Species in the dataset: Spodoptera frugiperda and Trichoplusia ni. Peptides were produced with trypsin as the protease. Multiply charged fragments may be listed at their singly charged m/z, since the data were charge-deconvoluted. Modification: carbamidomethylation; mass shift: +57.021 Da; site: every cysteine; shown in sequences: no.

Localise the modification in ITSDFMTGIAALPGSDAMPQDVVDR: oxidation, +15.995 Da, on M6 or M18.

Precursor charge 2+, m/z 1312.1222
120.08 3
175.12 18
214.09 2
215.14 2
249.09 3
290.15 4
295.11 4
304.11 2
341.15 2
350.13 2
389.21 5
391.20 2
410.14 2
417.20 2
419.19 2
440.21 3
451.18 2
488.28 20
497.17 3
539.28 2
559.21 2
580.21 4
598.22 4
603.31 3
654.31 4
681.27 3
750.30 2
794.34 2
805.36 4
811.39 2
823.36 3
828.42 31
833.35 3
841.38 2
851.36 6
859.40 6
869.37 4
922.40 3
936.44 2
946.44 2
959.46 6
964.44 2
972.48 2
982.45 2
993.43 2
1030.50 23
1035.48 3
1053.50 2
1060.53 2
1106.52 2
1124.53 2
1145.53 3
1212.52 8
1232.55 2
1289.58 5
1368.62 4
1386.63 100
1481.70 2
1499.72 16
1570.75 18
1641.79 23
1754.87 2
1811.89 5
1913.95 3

y13 at 1386.63, y15 at 1570.75 and y16 at 1641.79 can be matched with the modification on M6, but not with it on M18. The modified site is M6, giving ITSDFM(+15.99)TGIAALPGSDAMPQDVVDR.

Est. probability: 99%
Matched peaks: 1386.63 is y13; 828.42 is y7; 1030.50 is y9; 1641.79 is y16; 488.28 is y4; 175.12 is y1; 1570.75 is y15; 1499.72 is y14; 959.46 is y8; 851.36 is b8-H2O; 1289.58 is y12; 389.21 is y3; 1811.89 is y18; 1368.62 is y13-H2O; 869.37 is b8; 290.15 is y2; 654.31 is internal PQDVVD; 295.11 is internal FM(+15.99); 603.31 is y5; 497.17 is internal SDFM(+15.99); 1035.48 is b10-H2O; 120.08 is imm(F); 249.09 is internal M(+15.99)T; 1145.53 is y10; 440.21 is internal PQDV; 1106.52 is b11-H2O; 304.11 is internal TSD; 350.13 is internal SDF; 982.45 is b9; 1754.87 is y17; 1232.55 is y11; 841.38 is a8; 794.34 is b7-H2O; 811.39 is y7-NH3; 559.21 is internal PGSDAM; 539.28 is internal PQDVV; 417.20 is b4; 419.19 is internal M(+15.99)TGI; 215.14 is b2; 410.14 is internal DFM(+15.99); 964.44 is b9-H2O; 1481.70 is y14-H2O; 451.18 is internal TSDF; 1053.50 is b10; 341.15 is internal PQD; 1060.53 is b11-CH4SO; 1124.53 is b11